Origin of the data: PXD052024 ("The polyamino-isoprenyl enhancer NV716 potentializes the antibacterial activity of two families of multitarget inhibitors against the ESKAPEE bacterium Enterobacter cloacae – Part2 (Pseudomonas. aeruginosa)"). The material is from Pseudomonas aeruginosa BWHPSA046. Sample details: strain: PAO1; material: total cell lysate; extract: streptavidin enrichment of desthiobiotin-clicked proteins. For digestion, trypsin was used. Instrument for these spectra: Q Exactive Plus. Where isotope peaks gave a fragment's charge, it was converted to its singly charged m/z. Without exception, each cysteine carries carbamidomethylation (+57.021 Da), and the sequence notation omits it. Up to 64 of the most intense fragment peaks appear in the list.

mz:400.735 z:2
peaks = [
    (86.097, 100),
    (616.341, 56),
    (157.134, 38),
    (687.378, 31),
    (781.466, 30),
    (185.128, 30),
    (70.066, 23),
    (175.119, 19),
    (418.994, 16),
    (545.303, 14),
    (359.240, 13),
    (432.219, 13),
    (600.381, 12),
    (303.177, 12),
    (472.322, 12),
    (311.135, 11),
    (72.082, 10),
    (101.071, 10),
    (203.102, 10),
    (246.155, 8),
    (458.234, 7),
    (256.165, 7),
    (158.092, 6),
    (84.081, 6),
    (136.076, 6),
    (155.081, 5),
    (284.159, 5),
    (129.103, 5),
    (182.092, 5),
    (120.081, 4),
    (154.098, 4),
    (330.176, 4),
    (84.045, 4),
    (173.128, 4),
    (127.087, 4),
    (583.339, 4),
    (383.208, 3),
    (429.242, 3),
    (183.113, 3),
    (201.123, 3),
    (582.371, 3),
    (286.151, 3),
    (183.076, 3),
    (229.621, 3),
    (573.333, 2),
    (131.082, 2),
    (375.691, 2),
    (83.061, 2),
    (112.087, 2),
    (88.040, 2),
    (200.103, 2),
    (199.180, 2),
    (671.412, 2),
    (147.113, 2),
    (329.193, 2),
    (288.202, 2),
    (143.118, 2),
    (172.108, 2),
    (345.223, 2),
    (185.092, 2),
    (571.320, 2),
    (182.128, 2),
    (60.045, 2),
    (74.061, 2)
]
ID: LAALEQR
Reliability: 90%
Other contenders: IAALEQR - 5%
Mass alone cannot separate the I and L versions.
Mods: none
Formula: C34H61N11O11
Theoretical neutral mass: 799.4552 Da
Bonds covered: 6 of 6
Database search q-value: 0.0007
Precursor neutral mass: 799.455 Da
Stretches of unproven order: none
Assigned peaks (best match): 175.12 = y1, 303.18 = y2, 432.22 = y3, 545.30 = y4, 616.34 = y5, 687.38 = y6, 185.13 = b2, 256.17 = b3, 158.09 = y1-NH3, 286.15 = y2-NH3, 157.13 = a2, 84.05 = imm E-H2O, 86.10 = imm L/I, 101.07 = imm Q, 112.09 = imm R-NH3